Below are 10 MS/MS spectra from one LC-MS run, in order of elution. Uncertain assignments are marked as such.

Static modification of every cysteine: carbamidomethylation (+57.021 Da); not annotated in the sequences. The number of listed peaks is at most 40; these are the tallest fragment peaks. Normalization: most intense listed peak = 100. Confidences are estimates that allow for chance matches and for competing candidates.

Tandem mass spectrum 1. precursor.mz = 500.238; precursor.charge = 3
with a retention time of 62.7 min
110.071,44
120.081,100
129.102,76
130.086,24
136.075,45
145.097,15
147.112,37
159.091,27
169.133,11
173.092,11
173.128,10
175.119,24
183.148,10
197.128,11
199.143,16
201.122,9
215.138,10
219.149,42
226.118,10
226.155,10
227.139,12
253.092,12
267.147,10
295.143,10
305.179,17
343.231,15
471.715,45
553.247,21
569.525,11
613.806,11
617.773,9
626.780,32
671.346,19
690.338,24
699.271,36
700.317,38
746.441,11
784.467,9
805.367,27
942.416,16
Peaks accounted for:
147.112: y1
305.179: y3
690.338: y7
805.367: y8
942.416: y9
471.715: y9^2
553.247: y10^2
626.780: y11^2
700.317: y12^2
129.102: y1-H2O
130.086: y1-NH3
219.149: a2
253.092: internal HD
267.147: internal FF-CO
295.143: internal FF
110.071: imm(H)
120.081: imm(F)
136.075: imm(Y)
Best candidate: VFFYHDGVNN[Deamidated]GTK
ID confidence: very likely, 90%
Next best: VFFYHDGVN[Deamidated]NGTK (long shot, 10%)
Elemental formula: C69H95N17O21
Monoisotopic mass: 1497.6888 Da
Precursor neutral mass: 1497.692 Da

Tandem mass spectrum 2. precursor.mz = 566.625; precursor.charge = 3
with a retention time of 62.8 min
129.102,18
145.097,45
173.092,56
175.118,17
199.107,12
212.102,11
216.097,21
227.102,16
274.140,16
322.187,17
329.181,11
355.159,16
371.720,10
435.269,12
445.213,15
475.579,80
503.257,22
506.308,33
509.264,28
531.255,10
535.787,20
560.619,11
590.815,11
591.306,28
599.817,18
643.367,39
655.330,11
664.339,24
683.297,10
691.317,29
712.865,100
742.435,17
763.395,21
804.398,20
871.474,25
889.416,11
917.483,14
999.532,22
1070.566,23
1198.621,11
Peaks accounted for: nothing assigned
Best candidate: none found
Precursor neutral mass: 1696.853 Da

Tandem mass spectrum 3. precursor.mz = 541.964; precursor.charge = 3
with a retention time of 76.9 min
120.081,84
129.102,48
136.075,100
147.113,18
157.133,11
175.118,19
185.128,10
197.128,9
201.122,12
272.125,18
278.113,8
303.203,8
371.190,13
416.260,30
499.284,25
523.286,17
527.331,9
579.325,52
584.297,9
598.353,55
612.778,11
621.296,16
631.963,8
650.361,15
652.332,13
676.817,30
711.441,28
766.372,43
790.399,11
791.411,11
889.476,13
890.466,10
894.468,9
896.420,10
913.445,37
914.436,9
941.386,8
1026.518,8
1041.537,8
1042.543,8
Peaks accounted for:
147.113: y1
303.203: y3
523.286: y5
652.332: y6
766.372: y7
913.445: y8
1026.518: y9
499.284: b5
598.353: b6
711.441: b7
129.102: y1-H2O
896.420: y8-NH3
272.125: internal VGD
278.113: internal GYG
371.190: internal VGDV
120.081: imm(F)
136.075: imm(Y)
Best candidate: KVGDVVIFNEGYGVK
ID confidence: near certain, 99%
Elemental formula: C75H118N18O22
Monoisotopic mass: 1622.8668 Da
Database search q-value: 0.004
Precursor neutral mass: 1622.870 Da

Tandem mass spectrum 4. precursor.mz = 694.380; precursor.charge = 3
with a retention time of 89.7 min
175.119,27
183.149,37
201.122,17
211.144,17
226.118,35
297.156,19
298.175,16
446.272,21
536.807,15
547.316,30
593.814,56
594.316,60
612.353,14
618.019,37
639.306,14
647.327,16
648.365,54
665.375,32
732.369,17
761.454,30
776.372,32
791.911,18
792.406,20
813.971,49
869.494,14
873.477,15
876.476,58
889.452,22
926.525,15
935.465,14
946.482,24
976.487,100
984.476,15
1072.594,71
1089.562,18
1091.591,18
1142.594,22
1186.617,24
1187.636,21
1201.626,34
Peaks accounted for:
175.119: y1
873.477: y8
1091.591: y10
791.911: y14^2
946.482: y17-H2O^2
792.406: y14^2 iso1
Best candidate: VAEVVPHAWFAGPQTTTLR picked at isotope +1
ID confidence: toss-up, 45%
Precursor neutral mass: 2080.118 Da (M+1 peak)

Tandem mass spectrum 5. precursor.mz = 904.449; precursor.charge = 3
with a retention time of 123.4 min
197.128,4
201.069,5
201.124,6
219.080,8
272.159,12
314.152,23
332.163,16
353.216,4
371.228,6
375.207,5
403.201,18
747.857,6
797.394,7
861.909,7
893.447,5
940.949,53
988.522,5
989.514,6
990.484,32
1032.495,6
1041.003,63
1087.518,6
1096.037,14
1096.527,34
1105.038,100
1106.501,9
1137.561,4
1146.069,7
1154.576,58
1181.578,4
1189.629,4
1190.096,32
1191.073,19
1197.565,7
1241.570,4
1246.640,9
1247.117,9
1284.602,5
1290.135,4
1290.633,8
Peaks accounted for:
1106.501: y8
747.857: y12^2
797.394: y13^2
861.909: y14^2
940.949: y16^2
990.484: y17^2
1041.003: y18^2
1105.038: y19^2
1154.576: y20^2
1190.096: y21^2
1246.640: y22^2
1290.135: y23^2
219.080: b2
332.163: b3
403.201: b4
988.522: b10
1032.495: y18-NH3^2
1096.037: y19-H2O^2
1096.527: y19-NH3^2
1146.069: y20-NH3^2
1181.578: y21-NH3^2
201.069: b2-H2O
314.152: b3-H2O
375.207: a4
201.124: internal SL
272.159: internal SLA
371.228: internal SLAV
1290.633: y23^2 iso1
Best candidate: MSLAVQTVASEVLTSSEFCNPQRR picked at isotope +1
ID confidence: near certain, 99%
Elemental formula: C113H188N34O39S2
Monoisotopic mass: 2709.3214 Da
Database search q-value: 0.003
Precursor neutral mass: 2710.325 Da (M+1 peak)

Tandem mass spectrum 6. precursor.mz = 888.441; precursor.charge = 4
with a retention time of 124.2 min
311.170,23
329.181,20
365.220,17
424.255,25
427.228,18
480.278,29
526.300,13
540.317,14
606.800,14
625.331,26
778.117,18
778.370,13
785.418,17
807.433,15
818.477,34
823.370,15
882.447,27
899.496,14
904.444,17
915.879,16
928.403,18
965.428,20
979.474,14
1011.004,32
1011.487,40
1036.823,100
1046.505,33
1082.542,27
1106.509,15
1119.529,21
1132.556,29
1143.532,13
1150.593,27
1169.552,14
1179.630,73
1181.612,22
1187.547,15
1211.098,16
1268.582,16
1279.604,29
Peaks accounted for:
480.278: y4
818.477: y7
1279.604: y12
1143.532: y21^2
427.228: b5
526.300: b6
899.496: b9
1268.582: y24-NH3^2
Best candidate: VAANAVIPYPPGIPMLMSGENFGDDSSPQIGYLK picked at isotope +2
ID confidence: long shot, 35%
Next best: VAANAVIPYPPGIPMLMSGEN[Deamidated]FGDDSSPQIGYLK picked at isotope +1 (long shot, 20%)
Precursor neutral mass: 3549.735 Da (M+2 peak)

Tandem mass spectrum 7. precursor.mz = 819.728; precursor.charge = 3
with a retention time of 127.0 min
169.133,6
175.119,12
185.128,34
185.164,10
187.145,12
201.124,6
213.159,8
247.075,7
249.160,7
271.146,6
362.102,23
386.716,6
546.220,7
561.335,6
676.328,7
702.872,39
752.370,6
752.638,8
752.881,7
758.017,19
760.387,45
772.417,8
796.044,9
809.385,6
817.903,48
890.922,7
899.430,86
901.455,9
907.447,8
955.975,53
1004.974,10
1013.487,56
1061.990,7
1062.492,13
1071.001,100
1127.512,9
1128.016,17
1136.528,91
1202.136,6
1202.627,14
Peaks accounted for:
175.119: y1
772.417: y6
386.716: y6^2
901.455: y7
702.872: y11^2
760.387: y12^2
817.903: y13^2
899.430: y14^2
955.975: y15^2
1013.487: y16^2
1071.001: y17^2
1136.528: y18^2
758.017: y18^3
185.128: b2
546.220: b5
809.385: y13-NH3^2
890.922: y14-NH3^2
1004.974: y16-NH3^2
1061.990: y17-H2O^2
1062.492: y17-NH3^2
1127.512: y18-H2O^2
1128.016: y18-NH3^2
247.075: internal MD
362.102: internal MDD
Best candidate: ALMDDLYDDFVKEEMPNRVR picked at isotope +1
ID confidence: near certain, 99%
Elemental formula: C106H166N28O35S2
Monoisotopic mass: 2455.1512 Da
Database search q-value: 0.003
Precursor neutral mass: 2456.162 Da (M+1 peak)

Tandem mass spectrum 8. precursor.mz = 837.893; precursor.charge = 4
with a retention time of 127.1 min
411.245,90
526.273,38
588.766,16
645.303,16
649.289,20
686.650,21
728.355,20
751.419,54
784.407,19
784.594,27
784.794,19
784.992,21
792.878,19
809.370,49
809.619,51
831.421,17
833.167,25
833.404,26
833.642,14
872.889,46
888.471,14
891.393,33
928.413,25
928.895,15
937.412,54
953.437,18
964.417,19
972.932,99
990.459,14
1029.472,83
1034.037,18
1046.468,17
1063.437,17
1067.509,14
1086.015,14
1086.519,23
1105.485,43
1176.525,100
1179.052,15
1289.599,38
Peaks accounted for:
411.245: y3
526.273: y4
751.419: y6
888.471: y7
728.355: y12^2
792.878: y13^2
872.889: y14^2
937.412: y15^2
972.932: y16^2
1029.472: y17^2
686.650: y17^3
1086.015: y18^2
1179.052: y20^2
953.437: y25^3
891.393: b8
990.459: b9
1105.485: b10
1176.525: b11
1289.599: b12
928.413: y15-H2O^2
928.895: y15-NH3^2
964.417: y16-NH3^2
1086.519: y18^2 iso1
Best candidate: LPMFGETDVDAILAECEACHQAHPKN[Deamidated]HVR picked at isotope +2
ID confidence: likely, 65%
Precursor neutral mass: 3347.543 Da (M+2 peak)

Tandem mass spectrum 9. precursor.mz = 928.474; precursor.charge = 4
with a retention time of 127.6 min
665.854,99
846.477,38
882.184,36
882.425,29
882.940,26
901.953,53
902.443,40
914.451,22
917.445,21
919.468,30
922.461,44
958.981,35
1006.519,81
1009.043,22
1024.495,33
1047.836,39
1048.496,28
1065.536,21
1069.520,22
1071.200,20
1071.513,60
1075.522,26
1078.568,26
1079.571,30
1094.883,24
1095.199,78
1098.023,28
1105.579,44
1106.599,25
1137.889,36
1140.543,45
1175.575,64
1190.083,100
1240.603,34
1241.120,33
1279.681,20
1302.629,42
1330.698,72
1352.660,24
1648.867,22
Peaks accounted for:
1006.519: y8
1105.579: y9
1330.698: y11
665.854: y11^2
958.981: y16^2
1071.200: y28^3
1094.883: y29^3
1137.889: y30^3
1175.575: y31^3
1071.513: b11
1140.543: b21^2
1190.083: b22^2
1302.629: b24^2
901.953: y15-NH3^2
Best candidate: AILEAAAECAAKDLEVHPQMMVPQVCTVEELKK picked at isotope +2
ID confidence: very likely, 90%
Elemental formula: C159H266N42O51S4
Monoisotopic mass: 3707.8395 Da
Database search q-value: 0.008
Precursor neutral mass: 3709.867 Da (M+2 peak)

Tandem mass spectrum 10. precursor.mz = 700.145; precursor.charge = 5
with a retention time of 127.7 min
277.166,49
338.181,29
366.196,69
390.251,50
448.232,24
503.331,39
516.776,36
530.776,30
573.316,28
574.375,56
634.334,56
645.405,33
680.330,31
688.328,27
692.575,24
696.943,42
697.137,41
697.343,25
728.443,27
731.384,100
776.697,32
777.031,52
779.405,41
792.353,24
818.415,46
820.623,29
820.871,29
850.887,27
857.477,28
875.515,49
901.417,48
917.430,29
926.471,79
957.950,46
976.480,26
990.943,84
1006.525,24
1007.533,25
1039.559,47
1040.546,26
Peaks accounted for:
448.232: y3
634.334: y5
731.384: y6
366.196: y6^2
818.415: y7
976.480: y9
990.943: y17^2
776.697: y20^3
277.166: b2
390.251: b3
503.331: b4
574.375: b5
645.405: b6
1006.525: b9
728.443: b7-H2O
857.477: b8-H2O
777.031: y20^3 iso1
1007.533: b9 iso1
Best candidate: [Delta:H(2)C(2)]-HLIIAATEMYPHIPVCMHQDHGTSPSVCLR
ID confidence: toss-up, 40%
Precursor neutral mass: 3495.689 Da

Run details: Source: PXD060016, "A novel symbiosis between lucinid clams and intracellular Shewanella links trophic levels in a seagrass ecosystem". Gill proteins extracted in SDT buffer and digested with trypsin by FASP; 800 ng of peptides separated on a 75 cm C18 column with a 140 min gradient; Q Exactive HF data-dependent top-15 HCD acquisition. Sample details: organism: Loripes orbiculatus with symbionts (Candidatus Thiodiazotropha taylori, Shewanella sp.); material: gill tissue; setting: intertidal seagrass sediment. Proteins were subjected to digestion with trypsin. For these measurements the instrument was Q Exactive HF and fragmentation was done by HCD.